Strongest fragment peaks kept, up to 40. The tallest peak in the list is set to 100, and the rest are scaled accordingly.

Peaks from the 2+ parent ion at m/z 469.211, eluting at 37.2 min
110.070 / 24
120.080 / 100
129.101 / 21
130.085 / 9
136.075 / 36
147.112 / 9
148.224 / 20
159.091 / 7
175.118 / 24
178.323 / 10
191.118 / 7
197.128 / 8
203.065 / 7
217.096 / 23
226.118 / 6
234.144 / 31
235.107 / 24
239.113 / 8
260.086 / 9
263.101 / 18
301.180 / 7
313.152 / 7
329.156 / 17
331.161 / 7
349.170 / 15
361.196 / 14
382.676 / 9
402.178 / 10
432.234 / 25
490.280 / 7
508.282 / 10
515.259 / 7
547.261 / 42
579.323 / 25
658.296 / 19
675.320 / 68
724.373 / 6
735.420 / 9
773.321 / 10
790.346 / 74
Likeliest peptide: FDQDAWR - 0.99
Modifications: none
Theoretical neutral mass: 936.4090 Da
Intensity explained: 56%
Peak identities: 120.080 is F immonium | 790.346 is y6 | 675.320 is y5 | 547.261 is y4 | 432.234 is y3 | 235.107 is a2 | 175.118 is y1 | 658.296 is y5-NH3 | 263.101 is b2 | 329.156 is y5-H2O++ | 361.196 is y2 | 773.321 is y6-NH3 | 159.091 is W immonium

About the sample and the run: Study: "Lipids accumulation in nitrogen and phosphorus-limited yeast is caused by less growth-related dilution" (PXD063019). The study covers Yarrowia lipolytica and Rhodotorula toruloides. Sample details: strain: IFO0880; material: cells; method: label-free data-dependent acquisition, Orbitrap Fusion Lumos. Enzyme used for proteolysis: trypsin. Fragmentation type: HCD.